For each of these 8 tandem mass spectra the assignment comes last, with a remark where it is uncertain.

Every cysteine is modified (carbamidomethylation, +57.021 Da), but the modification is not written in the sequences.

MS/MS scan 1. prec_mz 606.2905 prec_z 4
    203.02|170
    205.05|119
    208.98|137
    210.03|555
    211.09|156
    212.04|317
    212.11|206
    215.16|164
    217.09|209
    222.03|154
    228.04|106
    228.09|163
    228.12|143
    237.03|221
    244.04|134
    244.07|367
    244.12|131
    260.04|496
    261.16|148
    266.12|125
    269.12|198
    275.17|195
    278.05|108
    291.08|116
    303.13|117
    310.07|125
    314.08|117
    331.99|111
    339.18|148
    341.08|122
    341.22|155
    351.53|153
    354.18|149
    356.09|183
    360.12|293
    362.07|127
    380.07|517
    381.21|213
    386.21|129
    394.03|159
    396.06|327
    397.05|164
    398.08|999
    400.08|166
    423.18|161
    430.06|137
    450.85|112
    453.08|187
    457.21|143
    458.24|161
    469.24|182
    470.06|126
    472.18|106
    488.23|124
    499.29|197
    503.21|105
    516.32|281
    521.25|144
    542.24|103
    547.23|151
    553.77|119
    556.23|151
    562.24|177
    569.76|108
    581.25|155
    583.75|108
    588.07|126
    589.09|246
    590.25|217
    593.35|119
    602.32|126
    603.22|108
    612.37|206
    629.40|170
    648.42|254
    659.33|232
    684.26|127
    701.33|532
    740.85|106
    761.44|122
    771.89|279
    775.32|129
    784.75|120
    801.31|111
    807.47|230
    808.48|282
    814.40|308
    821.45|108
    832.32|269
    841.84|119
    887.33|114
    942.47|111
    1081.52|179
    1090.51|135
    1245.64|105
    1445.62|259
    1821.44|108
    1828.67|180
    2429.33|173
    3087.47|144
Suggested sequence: LQHLNNMNNWNTQIYNYNK
Conf.: 60%
Other possibilities: none
Peak assignments:
261.16 y2+
701.33 y5+
740.85 b12++
814.40 y6+
942.47 y7+
1081.52 b17++

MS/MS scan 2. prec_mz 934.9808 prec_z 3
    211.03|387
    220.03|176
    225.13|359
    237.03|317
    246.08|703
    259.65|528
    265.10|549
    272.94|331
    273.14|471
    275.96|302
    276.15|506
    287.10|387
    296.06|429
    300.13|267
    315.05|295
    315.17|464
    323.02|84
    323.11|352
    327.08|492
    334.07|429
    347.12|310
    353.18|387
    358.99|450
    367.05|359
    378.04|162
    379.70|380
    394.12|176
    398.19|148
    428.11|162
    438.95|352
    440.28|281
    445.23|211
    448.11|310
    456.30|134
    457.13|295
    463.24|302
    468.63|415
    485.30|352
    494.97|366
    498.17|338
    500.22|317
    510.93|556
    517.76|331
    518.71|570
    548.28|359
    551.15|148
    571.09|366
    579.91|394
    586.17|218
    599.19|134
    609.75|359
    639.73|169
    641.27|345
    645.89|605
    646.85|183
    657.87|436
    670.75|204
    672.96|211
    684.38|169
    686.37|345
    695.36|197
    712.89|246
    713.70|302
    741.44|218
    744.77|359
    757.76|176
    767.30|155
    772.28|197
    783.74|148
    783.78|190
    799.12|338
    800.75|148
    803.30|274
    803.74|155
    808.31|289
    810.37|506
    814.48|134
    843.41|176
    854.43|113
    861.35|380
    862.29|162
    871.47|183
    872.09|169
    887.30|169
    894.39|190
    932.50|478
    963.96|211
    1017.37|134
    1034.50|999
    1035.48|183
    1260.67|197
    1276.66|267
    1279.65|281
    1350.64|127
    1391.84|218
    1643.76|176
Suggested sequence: no confident match

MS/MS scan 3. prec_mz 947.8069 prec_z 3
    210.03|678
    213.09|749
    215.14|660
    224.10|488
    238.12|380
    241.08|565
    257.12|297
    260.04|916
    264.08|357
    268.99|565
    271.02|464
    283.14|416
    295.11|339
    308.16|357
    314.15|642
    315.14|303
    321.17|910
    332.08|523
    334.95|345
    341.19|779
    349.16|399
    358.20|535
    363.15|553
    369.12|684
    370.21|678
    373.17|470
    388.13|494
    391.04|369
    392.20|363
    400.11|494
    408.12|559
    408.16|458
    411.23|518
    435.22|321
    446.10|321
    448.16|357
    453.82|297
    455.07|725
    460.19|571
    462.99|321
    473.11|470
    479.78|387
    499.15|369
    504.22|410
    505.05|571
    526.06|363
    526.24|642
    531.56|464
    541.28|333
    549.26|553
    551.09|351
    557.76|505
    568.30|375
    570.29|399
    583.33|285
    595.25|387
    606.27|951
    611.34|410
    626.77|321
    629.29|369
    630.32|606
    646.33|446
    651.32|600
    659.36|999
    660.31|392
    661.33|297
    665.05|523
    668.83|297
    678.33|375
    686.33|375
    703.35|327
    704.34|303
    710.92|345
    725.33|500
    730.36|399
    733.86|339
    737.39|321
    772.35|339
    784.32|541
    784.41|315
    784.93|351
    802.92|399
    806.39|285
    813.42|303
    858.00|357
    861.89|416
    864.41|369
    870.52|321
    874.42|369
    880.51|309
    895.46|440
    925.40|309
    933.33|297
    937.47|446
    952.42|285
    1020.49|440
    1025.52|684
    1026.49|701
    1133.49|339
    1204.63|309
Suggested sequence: NAPPATALESQMILQQQETLQNGGSSK
Conf.: 60%
Other possibilities: none
Peak assignments:
283.14 b3+
435.22 y5+
549.26 y6+
874.42 y9-NH3+
1020.49 y10+

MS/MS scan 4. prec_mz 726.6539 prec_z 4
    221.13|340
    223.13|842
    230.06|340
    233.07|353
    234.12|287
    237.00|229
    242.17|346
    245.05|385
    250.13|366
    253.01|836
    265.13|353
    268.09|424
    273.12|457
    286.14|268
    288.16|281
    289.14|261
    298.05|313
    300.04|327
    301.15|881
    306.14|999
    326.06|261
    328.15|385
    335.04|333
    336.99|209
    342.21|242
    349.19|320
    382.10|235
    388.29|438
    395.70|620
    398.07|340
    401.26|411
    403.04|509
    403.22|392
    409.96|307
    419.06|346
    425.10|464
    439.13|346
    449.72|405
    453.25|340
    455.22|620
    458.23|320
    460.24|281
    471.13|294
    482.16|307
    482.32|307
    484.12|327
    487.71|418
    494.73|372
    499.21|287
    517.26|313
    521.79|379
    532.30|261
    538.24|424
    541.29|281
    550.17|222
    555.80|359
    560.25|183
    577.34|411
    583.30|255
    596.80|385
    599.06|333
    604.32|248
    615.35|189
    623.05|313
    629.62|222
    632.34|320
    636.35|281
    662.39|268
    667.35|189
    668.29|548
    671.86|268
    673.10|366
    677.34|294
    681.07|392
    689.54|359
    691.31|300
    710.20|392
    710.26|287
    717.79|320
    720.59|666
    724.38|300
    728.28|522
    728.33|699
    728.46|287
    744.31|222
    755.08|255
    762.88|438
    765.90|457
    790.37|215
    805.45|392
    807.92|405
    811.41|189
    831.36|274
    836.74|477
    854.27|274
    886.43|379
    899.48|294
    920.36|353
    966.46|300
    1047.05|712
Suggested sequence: no peptide assigned

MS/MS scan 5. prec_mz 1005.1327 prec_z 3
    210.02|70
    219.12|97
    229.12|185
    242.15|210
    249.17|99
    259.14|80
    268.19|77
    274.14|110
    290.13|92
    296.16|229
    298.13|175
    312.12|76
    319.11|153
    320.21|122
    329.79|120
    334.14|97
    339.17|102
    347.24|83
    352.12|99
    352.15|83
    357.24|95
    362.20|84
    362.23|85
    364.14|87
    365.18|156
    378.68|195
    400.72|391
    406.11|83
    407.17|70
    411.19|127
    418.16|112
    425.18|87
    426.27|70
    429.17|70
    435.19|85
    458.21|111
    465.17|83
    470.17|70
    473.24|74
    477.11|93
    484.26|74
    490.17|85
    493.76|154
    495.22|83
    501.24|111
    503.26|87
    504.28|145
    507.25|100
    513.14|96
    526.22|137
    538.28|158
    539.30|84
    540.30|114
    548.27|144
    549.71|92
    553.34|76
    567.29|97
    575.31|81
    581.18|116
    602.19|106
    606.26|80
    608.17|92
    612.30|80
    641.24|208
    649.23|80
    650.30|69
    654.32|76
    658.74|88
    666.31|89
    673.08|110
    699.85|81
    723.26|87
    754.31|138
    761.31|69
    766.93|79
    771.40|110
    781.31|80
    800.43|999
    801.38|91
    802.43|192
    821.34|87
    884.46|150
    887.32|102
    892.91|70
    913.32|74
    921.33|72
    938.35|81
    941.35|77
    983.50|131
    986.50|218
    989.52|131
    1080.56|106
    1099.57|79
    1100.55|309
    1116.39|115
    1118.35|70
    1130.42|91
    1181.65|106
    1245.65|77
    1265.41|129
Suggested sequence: (-17.03)-QAIDDDCNNTGQMLAGLLNWPQATNAAK
Conf.: 90%
Other possibilities: none
Mass error: +1.9 ppm
Intensity explained: 27%
Protein's organism: Saccharomyces cerevisiae
Peak assignments:
296.16 b3+
400.72 y8++
411.19 b4+
490.17 CNNT internal
493.76 y9++
504.28 y5+
526.22 b5+
575.31 y6+
641.24 b6+
800.43 y8+
986.50 y9+
1100.55 y10+
1130.42 b10+

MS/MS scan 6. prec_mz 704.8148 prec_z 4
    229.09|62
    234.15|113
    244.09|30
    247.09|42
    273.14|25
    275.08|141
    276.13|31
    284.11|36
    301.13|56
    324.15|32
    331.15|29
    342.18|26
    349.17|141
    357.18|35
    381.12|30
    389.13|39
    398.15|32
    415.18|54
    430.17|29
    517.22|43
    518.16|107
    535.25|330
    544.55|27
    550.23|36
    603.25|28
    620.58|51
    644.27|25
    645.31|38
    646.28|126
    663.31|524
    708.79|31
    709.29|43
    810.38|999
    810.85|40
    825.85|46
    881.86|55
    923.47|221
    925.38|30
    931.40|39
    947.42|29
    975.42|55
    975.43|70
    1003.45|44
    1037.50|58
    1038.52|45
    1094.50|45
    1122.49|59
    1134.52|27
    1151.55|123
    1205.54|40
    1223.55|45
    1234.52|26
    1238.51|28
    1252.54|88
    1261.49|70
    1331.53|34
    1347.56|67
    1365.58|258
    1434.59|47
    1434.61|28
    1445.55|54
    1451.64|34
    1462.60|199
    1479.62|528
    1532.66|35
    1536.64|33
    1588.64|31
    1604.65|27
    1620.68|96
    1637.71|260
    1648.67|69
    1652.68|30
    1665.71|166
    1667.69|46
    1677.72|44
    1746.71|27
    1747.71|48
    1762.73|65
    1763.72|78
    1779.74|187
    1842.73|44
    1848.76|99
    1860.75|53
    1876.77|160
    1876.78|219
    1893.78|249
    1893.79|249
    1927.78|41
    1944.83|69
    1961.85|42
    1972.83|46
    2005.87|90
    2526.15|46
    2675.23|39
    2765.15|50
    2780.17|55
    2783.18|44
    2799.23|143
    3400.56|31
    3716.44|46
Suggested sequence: NCNELKDTFENNWNNLFQWDSK
Conf.: 99%
Other possibilities: none
Mass error: +0.2 ppm
Intensity explained: 67%
Protein's organism: Saccharomyces cerevisiae
Peak assignments:
229.09 NN internal
234.15 y2+
244.09 NE internal
247.09 a2+
273.14 NW-CO internal
275.08 b2+
276.13 FQ internal
301.13 NW internal
349.17 y3+
357.18 NEL internal
389.13 b3+
415.18 NNW internal
430.17 QWD internal
518.16 b4+
535.25 y4+
645.31 y5-H2O+
646.28 y5-NH3+
663.31 y5+
810.38 y6+
881.86 b14-NH3++
923.47 y7+
947.42 a8+
975.42 b8+
1037.50 y8+
1094.50 a9+
1122.49 b9+
1134.52 y9-NH3+
1151.55 y9+
1205.54 y19-H2O++
1234.52 b19++
1347.56 b11-H2O+
1365.58 b11+
1462.60 b12-NH3+
1479.62 b12+
1637.71 a13+
1648.67 b13-NH3+
1665.71 b13+
1677.72 y13-NH3+
1762.73 b14-NH3+
1763.72 b14-NH3+ isotope
1779.74 b14+
1876.77 b15-NH3+
1893.78 b15+

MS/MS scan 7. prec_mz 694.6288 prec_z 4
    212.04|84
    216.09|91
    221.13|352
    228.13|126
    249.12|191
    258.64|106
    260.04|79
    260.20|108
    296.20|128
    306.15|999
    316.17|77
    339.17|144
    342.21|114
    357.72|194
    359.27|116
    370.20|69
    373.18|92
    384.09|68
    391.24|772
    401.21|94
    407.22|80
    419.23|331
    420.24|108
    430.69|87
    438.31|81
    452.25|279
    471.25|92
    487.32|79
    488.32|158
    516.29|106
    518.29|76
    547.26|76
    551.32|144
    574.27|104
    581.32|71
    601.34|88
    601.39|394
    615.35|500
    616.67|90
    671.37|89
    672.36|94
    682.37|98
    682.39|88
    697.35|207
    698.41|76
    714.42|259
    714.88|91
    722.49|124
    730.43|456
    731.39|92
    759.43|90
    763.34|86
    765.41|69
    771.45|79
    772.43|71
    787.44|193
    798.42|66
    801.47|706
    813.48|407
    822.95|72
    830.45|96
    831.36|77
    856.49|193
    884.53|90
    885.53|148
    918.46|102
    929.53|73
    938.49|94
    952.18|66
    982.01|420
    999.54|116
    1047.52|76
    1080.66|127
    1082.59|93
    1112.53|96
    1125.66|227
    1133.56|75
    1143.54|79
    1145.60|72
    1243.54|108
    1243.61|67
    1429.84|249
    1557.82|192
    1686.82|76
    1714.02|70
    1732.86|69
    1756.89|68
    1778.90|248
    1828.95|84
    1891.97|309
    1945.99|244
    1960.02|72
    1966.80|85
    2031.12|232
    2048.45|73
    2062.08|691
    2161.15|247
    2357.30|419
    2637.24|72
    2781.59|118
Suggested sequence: TFGIPVVVAINRFETDSQAEIEVIK
Conf.: 99%
Other possibilities: none
Mass error: +0.2 ppm
Intensity explained: 57%
Protein's organism: Saccharomyces cerevisiae
Peak assignments:
221.13 a2+
228.13 IN internal
249.12 b2+
260.20 y2+
296.20 PVV internal
306.15 b3+
359.27 y3+
391.24 a4+
401.21 b4-H2O+
419.23 b4+
471.25 EIEV internal
488.32 y4+
516.29 b5+
547.26 NRFE internal
601.39 y5+
615.35 b6+
714.42 b7+
730.43 y6+
772.43 b14++
801.47 y7+
813.48 b8+
822.95 b15++
884.53 b9+
929.53 y8+
982.01 y17++
999.54 y9-NH3+
1778.90 y15+
1828.95 b17-H2O+
1891.97 y16+
1945.99 y17-NH3+
2062.08 y18+
2161.15 y19+
2357.30 y21+

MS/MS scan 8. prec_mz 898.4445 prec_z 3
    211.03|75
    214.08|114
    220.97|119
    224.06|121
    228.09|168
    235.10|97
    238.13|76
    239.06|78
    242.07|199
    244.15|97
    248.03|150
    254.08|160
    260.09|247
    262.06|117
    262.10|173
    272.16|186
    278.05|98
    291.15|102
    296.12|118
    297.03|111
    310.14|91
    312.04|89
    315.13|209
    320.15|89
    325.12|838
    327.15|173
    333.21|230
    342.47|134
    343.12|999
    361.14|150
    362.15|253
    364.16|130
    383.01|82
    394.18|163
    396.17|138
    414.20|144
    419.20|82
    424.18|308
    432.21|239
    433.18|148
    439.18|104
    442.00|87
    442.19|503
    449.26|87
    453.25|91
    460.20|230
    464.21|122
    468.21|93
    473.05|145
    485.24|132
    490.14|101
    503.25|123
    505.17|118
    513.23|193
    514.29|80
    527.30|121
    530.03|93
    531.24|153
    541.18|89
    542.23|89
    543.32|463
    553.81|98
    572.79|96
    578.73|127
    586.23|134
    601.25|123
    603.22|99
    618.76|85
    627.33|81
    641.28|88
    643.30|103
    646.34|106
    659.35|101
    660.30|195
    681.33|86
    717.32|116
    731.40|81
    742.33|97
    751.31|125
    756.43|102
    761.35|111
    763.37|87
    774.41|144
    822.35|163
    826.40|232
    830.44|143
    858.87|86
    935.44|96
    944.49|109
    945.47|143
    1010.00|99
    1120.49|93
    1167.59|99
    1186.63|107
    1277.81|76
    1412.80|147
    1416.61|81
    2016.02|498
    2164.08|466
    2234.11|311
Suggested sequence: DGSTVAFGDTACVLINKNTGEPLGTR
Conf.: 90%
Other possibilities: none
Mass error: -0.4 ppm
Intensity explained: 33%
Protein's organism: Saccharomyces cerevisiae
Peak assignments:
242.07 b3-H2O+
260.09 b3+
272.16 TVA internal
343.12 b4-H2O+
361.14 b4+
442.19 b5-H2O+
460.20 b5+
503.25 a6+
513.23 b6-H2O+
531.24 b6+
543.32 y5+
660.30 b7-H2O+
717.32 b8-H2O+
756.43 y14++
830.44 y8+
944.49 y9+
1186.63 y11+
1412.80 y13+
2016.02 y19+
2234.11 y21+

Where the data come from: The sample derives from Saccharomyces cerevisiae. Proteins were proteolysed with trypsin. Run on impact II. Fragment m/z values are singly charged equivalents where a charge could be assigned, and as recorded otherwise.